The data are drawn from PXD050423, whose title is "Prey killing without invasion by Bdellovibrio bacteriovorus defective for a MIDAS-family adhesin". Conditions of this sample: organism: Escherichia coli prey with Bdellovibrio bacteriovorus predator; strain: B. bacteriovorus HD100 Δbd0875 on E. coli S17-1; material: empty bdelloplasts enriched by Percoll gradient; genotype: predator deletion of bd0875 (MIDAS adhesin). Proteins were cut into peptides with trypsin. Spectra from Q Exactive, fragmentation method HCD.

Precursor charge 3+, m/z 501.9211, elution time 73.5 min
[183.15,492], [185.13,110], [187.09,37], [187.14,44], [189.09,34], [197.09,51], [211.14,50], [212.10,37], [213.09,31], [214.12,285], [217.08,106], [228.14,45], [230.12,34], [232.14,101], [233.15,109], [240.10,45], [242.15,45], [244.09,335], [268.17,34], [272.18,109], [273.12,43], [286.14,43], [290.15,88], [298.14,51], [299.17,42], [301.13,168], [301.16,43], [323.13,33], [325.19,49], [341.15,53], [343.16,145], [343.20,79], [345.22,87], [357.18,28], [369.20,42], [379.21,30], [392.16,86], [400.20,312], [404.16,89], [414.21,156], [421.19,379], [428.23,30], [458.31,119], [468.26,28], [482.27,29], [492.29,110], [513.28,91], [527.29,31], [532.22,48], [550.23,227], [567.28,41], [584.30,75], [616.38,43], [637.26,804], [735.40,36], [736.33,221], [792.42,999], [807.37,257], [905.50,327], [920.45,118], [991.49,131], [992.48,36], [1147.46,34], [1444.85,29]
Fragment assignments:
290.15,y2
421.19,y3
550.23,y4
637.26,y5
736.33,y6
807.37,y7
920.45,y8
991.49,y9
286.14,b3
584.30,b6
273.12,y2-NH3
404.16,y3-NH3
532.22,y4-H2O
567.28,b6-NH3
299.17,internal QVA
343.16,internal DQV
357.18,internal IDQ
Proposed peptide: GIDQVALAVSEMDR - almost certain, 99%
Modified residues: none | Formula: C62H106N18O23S | Error: +1.0 ppm | Matched intensity: 35% | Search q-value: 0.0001 | Precursor neutral mass: 1502.741 Da